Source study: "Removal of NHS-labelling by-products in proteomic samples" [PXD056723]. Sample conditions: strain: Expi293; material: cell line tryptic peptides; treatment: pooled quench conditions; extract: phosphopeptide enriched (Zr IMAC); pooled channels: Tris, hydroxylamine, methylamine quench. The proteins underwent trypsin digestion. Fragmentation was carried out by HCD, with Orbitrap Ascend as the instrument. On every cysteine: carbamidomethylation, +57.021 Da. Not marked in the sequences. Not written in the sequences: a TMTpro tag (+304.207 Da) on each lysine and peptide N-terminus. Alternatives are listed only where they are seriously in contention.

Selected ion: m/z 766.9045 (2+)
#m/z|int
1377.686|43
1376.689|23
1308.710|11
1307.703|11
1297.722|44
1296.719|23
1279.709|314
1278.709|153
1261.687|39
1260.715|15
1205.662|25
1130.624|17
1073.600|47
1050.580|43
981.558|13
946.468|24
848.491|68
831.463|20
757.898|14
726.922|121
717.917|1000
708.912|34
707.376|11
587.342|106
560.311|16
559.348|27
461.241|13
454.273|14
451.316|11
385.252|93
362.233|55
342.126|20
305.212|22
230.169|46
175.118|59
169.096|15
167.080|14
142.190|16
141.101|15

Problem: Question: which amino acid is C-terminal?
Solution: Arginine (R)

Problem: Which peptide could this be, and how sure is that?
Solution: GPQPPTVS[Phospho]PIR (confidence 99%)

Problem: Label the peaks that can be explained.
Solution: 175.12 y1+ +R, 385.25 y3+ +PI, 946.47 y8+, 362.23 b1+ +G, 587.34 b3+ +PQ, 981.56 b7+, 454.27 y4-H3PO4+, 848.49 y8-H3PO4+, 1073.60 y10-H3PO4+, 1050.58 b8-H3PO4+, 1260.72 b10-H3PO4+, 559.35 a3+, 717.92 p-H3PO4++, 757.90 p-H2O++, 305.21 cleaved tag

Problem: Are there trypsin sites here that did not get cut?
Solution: No site was missed.

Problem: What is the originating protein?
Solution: 28S rRNA (cytosine(4447)-C(5))-methyltransferase (NOP2, P46087, Homo sapiens), residues 779 to 789.

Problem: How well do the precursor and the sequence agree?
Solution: Compared with the calculated m/z (766.9115), the error amounts to -9.1 ppm.

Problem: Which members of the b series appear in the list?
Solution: b1, b3 and b7.